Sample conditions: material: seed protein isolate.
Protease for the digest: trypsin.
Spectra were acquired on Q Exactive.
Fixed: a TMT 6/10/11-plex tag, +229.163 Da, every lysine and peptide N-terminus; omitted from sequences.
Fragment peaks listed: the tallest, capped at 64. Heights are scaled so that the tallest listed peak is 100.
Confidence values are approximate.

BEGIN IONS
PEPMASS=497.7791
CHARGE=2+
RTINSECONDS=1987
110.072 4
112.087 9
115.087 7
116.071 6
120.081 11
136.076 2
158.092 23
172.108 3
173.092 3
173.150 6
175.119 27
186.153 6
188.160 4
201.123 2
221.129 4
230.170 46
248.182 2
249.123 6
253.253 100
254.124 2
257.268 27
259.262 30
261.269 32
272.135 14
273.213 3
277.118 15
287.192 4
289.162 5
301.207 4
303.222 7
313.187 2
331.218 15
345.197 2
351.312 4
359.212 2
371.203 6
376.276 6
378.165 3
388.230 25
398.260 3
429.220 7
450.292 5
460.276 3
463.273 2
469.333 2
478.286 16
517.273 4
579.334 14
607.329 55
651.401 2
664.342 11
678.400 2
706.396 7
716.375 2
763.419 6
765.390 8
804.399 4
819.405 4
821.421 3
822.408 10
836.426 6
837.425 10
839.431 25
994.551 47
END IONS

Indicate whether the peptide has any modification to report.
No, there is none to report.

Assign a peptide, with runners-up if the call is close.
  TFEVGGR (99%)

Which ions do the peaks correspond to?
112.087 is immonium R-NH3; 120.081 is immonium F; 158.092 is y1-NH3+; 175.119 is y1+; 230.170 is tag ion; 272.135 is y3-NH3+; 289.162 is y3+; 303.222 is a1+; 331.218 is b1+; 371.203 is y4-NH3+; 388.230 is y4+; 450.292 is a2+; 460.276 is b2-H2O+; 478.286 is b2+; 517.273 is y5+; 579.334 is a3+; 607.329 is b3+; 664.342 is y6+; 678.400 is a4+; 706.396 is b4+; 763.419 is b5+; 994.551 is prec+